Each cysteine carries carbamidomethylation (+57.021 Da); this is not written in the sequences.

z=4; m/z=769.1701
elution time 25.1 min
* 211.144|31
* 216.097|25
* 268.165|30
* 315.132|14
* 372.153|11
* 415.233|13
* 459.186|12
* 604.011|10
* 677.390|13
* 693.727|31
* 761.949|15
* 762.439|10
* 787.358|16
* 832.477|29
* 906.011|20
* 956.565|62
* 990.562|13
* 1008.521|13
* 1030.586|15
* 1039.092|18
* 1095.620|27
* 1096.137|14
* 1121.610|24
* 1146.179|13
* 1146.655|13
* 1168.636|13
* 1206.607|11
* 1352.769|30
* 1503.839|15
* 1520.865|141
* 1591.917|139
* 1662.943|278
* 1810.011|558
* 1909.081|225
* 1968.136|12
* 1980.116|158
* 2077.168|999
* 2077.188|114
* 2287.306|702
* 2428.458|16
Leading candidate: GEQGSSQLPLPAVFAAPVRPDLVHSVFVR
Confidence in the match: near certain
Modifications: none
Chemical formula: C140H221N39O39
Matched intensity: 90%
Bonds covered: 14 of 28
Protein match: Large ribosomal subunit protein uL4 (RPL4B, A0A1D8PFV1)
Protein positions: 14-42
Species: Candida albicans
Residues the ladder does not order: G1-Q3, S6-L8, P17-R19, P20-D21, L22-R29
Assignments:
956.565  y8
1168.636  y10
1520.865  y13
1591.917  y14
1662.943  y15
1810.011  y16
604.011  y16+++
1909.081  y17
1980.116  y18
990.562  y18++
2077.168  y19
1039.092  y19++
1095.620  y20++
2287.306  y21
315.132  b3
372.153  b4
459.186  b5
787.358  b8
1503.839  y13-NH3
1030.586  y19-NH3++
211.144  internal LP
216.097  internal SQ
268.165  internal PAV
415.233  internal PAVF

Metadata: The sample was taken from Candida albicans. Sample details: strain: T0; genotype: wild type; material: cells; medium: YPD; time: exponential phase (OD 1.0-1.5). Proteins were proteolysed with trypsin. Instrument = Q Exactive.